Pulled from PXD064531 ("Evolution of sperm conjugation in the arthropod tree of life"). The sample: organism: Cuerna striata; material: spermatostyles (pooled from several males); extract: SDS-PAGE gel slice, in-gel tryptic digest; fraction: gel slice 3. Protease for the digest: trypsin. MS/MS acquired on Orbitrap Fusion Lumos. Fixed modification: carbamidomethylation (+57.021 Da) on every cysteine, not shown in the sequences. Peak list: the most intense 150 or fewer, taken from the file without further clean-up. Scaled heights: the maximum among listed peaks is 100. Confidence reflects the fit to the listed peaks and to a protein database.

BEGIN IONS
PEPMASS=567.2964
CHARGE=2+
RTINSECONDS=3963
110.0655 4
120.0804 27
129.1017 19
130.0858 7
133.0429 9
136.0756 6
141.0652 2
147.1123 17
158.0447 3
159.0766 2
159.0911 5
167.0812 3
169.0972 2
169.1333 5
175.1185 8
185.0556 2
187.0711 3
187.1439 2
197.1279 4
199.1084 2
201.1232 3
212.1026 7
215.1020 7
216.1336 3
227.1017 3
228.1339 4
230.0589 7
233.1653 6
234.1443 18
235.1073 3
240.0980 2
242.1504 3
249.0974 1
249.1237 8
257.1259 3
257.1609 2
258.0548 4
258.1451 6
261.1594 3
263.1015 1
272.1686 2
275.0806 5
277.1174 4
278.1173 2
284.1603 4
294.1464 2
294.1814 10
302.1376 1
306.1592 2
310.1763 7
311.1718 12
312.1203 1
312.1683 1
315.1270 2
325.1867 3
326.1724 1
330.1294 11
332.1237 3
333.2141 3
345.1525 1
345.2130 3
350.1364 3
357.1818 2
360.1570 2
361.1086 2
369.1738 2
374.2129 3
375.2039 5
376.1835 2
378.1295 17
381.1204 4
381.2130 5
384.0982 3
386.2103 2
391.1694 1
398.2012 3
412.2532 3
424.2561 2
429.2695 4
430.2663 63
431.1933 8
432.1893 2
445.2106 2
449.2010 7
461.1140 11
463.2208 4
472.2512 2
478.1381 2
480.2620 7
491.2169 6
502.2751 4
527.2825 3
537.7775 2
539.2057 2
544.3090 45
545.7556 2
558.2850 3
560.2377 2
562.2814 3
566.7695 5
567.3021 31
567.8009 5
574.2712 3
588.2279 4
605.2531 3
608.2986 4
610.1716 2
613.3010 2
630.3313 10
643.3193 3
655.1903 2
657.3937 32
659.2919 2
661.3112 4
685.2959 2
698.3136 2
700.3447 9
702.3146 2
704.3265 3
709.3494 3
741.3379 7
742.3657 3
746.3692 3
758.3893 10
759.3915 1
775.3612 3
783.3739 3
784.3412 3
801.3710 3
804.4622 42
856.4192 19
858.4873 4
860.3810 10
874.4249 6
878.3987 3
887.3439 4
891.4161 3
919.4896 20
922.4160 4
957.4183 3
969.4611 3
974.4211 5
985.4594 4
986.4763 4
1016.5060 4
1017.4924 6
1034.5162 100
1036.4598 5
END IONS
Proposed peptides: {"VN[+0.9840]DFINPVSK": 0.99}
Chemical formula: C51H80N12O17
Bond coverage: 9 of 9
Neutral mass: 1132.578 Da
Residues whose order the peaks leave open: none
Peak identities: imm(F) at 120.0804; y1-H2O at 129.1017; y1-NH3 at 130.0858; y1 at 147.1123; int. PV-CO at 169.1333; int. PV at 197.1279; int. NP at 212.1026; b2 at 215.1020; y2-H2O at 216.1336; int. IN at 228.1339; int. FI-CO at 233.1653; y2 at 234.1443; int. DF-CO at 235.1073; int. FI at 261.1594; int. DF at 263.1015; int. PVS at 284.1603; a3 at 302.1376; int. NPV at 311.1718; b3-H2O at 312.1203; int. INP at 325.1867; b3 at 330.1294; y3 at 333.2141; int. FIN at 375.2039; int. N[+0.9840]DF at 378.1295; int. NPVS at 398.2012; y4-H2O at 412.2532; int. INPV at 424.2561; y4 at 430.2663; int. N[+0.9840]DFI at 491.2169; y5-NH3 at 527.2825; y5 at 544.3090; precursor-H2O^2+ at 558.2850; y6 at 657.3937; b6 at 704.3265; b7-H2O at 783.3739; b7 at 801.3710; y7 at 804.4622; y8 at 919.4896; b9-H2O at 969.4611; y9-H2O at 1016.5060; y9-NH3 at 1017.4924; y9 at 1034.5162